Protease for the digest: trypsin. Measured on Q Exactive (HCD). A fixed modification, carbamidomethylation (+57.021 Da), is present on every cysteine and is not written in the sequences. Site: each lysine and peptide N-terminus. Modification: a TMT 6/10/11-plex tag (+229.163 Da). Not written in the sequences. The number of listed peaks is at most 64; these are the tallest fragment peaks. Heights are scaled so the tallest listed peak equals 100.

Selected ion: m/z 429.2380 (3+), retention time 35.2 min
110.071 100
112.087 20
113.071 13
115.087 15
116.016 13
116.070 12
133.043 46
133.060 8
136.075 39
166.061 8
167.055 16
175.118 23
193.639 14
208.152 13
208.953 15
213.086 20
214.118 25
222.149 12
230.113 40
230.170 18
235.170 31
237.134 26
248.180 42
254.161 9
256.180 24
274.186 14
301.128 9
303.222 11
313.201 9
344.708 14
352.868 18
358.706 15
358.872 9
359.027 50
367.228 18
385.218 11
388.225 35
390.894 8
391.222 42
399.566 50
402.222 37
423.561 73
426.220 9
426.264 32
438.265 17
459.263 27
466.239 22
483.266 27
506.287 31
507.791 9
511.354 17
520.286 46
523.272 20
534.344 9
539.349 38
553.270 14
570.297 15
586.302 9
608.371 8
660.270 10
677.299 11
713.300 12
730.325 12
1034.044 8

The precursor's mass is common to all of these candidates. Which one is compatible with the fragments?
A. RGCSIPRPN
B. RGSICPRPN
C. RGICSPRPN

Choice C (RGICSPRPN).

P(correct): 0.99
Explained peaks:
133.060  y1 +N
230.113  y2 +P
483.266  y4 +PR
570.297  y5 +S
730.325  y6 +C
193.639  b1 2+ +R
222.149  b2 2+ +G
358.706  b4 2+ +IC
402.222  b5 2+ +S
213.086  y2-NH3
466.239  y4-NH3
553.270  y5-NH3
713.300  y6-NH3
426.264  b2-NH3
539.349  b3-NH3
520.286  b7-NH3 2+
423.561  precursor-NH3 3+
112.087  immonium R-NH3
133.043  immonium C(cam)
230.170  whole tag